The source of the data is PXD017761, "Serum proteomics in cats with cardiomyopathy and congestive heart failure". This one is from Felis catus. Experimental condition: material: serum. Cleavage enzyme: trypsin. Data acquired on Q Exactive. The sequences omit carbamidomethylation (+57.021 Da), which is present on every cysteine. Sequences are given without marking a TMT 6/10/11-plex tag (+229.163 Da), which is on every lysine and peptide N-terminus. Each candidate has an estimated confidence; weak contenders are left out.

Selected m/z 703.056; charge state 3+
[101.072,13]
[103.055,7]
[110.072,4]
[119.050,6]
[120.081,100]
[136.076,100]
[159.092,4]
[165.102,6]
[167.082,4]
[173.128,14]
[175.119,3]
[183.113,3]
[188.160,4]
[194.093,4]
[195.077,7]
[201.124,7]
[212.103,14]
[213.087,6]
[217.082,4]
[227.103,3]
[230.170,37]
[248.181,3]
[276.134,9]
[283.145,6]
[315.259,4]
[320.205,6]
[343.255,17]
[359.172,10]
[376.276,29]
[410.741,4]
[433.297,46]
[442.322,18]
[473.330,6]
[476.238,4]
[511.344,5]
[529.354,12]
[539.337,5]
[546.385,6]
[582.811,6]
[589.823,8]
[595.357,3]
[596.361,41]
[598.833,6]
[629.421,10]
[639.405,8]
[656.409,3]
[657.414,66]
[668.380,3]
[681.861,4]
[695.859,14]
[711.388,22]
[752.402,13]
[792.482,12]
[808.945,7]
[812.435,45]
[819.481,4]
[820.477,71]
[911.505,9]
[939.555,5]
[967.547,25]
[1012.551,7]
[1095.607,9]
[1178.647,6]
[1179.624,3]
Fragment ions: 376.276 y1 +K, 433.297 y2 +G, 596.361 y3 +Y, 711.388 y4 +D, 812.435 y5 +T, 911.505 y6 +V, 1012.551 y7 +T, 343.255 b1 +L, 442.322 b2 +V, 529.354 b3 +S, 657.414 b4 +Q, 820.477 b5 +Y, 967.547 b6 +F, 1095.607 b7 +Q, 511.344 b3-H2O, 639.405 b4-H2O, 1178.647 b8-H2O, 1179.624 b8-NH3, 315.259 a1, 629.421 a4, 792.482 a5, 939.555 a6, 173.128 internal-TV-CO, 183.113 internal-TV-H2O, 201.124 internal-TV, 217.082 internal-TD, 276.134 internal-FQ, 101.072 imm. Q, 120.081 imm. F, 136.076 imm. Y, 230.170 cleaved tag
Interpretation: LVSQYFQTVTDYGK
Chance of being right: 99%
Alternatives: n/a
Formula: C92[13C]8H153N19[15N]2O28; Monoisotopic mass: 2106.1403 Da; Matched intensity: 80%; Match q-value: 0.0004; Protein's organism: Felis catus; Precursor neutral mass: 2106.146 Da; Residues the ladder does not order: none